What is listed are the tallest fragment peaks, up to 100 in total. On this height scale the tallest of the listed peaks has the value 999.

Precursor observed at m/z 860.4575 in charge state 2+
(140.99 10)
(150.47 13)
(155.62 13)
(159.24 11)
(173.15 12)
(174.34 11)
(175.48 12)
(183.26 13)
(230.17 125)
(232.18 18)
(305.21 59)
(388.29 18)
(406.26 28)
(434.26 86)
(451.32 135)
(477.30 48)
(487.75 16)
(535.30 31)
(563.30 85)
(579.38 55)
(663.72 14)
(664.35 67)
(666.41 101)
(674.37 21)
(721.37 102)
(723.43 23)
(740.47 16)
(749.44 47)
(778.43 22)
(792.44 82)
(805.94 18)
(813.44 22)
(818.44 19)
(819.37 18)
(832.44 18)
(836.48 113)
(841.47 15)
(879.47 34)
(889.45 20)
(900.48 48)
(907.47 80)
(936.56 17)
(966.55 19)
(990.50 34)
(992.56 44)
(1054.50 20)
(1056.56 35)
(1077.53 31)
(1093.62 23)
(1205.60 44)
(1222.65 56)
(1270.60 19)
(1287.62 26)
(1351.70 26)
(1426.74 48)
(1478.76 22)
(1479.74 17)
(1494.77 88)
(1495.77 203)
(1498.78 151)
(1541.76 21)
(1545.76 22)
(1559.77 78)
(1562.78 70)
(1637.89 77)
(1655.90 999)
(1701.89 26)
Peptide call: (+304.21)-EETGVSM(+15.99)SQK(+304.21) [99%]
PTMs: a TMTpro tag on the N-terminus, oxidation on M7 and a TMTpro tag on K10
Calculated monoisotopic mass: 1718.9006 Da
Taxon: Mus musculus
Neutral mass: 1718.900 Da
Ion assignments: 451.32 y1, 836.48 y5-CH4SO, 721.37 b4, 666.41 y3, 434.26 b1, 563.30 b2, 907.47 b6, 664.35 b3, 305.21 tag ion, 1222.65 y9-CH4SO, 579.38 y2, 900.48 y5, 749.44 y4-CH4SO, 992.56 y7-CH4SO, 1205.60 b9-CH4SO, 1056.56 y7, 879.47 a6, 990.50 b7-CH4SO, 1077.53 b8-CH4SO, 535.30 a2, 406.26 a1, 1093.62 y8-CH4SO, 813.44 y4, 889.45 b6-H2O, 1054.50 b7

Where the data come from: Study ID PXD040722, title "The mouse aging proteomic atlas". Taxonomy: Mus musculus. Recorded for this sample: strain: C57BL/6J; genotype: wild type; mixed in run: ages 6, 15, 24 and 30 months. Proteins were proteolysed with trypsin. The data come from Orbitrap Fusion Lumos.